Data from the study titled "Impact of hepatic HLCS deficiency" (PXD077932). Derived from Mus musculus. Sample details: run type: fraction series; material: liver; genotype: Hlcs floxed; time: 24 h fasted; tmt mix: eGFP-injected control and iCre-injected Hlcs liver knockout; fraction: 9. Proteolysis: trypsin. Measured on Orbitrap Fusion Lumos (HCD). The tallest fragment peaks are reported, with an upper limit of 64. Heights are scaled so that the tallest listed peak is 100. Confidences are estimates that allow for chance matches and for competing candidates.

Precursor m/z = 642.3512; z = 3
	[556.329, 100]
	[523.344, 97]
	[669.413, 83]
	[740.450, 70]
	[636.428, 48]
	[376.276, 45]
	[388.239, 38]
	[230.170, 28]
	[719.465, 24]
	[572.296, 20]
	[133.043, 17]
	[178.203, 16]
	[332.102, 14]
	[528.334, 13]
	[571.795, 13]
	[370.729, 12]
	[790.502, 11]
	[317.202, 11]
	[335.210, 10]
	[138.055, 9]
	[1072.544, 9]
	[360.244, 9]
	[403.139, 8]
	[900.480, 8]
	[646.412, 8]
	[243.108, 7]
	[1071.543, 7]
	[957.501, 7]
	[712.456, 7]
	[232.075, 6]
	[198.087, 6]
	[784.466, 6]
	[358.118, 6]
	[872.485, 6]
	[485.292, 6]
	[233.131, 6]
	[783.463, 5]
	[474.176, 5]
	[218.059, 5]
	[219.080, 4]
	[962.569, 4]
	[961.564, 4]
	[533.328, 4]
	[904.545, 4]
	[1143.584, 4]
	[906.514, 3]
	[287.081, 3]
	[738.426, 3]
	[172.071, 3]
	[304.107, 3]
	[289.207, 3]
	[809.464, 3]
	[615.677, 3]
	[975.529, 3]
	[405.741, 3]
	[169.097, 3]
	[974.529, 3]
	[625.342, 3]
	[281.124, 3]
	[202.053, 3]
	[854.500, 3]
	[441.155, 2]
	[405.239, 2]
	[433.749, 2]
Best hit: [+229.1629]-SAPALAC[+57.0215]GNAM[+15.9949]IFK[+229.1629] (99%)
PTMs: a TMT 6/10/11-plex tag on the N-terminus, carbamidomethylation on C7, oxidation on M11 and a TMT 6/10/11-plex tag on K14
Chemical formula: C79[13C]8H143N19[15N]2O23S2
Mass error: +0.1 ppm
Share of listed intensity explained: 81%
Organism: Mus musculus
Order taken from the database: none
Matched peaks: 376.276 y1, 523.344 y2, 636.428 y3, 783.463 y4, 854.500 y5, 317.202 b1, 388.239 b2, 485.292 b3, 556.329 b4, 669.413 b5, 740.450 b6, 900.480 b7, 957.501 b8, 1071.543 b9, 719.465 y4-CH4SO, 790.502 y5-CH4SO, 904.545 y6-CH4SO, 961.564 y7-CH4SO, 289.207 a1, 360.244 a2, 528.334 a4, 712.456 a6, 872.485 a7, 169.097 int(AP), 172.071 int(GN), 218.059 int(C[+57.0215]G), 219.080 int(AM[+15.9949]), 232.075 int(AC[+57.0215]), 243.108 int(GNA), 332.102 int(C[+57.0215]GN), 403.139 int(AC[+57.0215]GN), 133.043 imm C(cam), 230.170 tag ion, 962.569 y7-CH4SO isotope, 1072.544 b9 isotope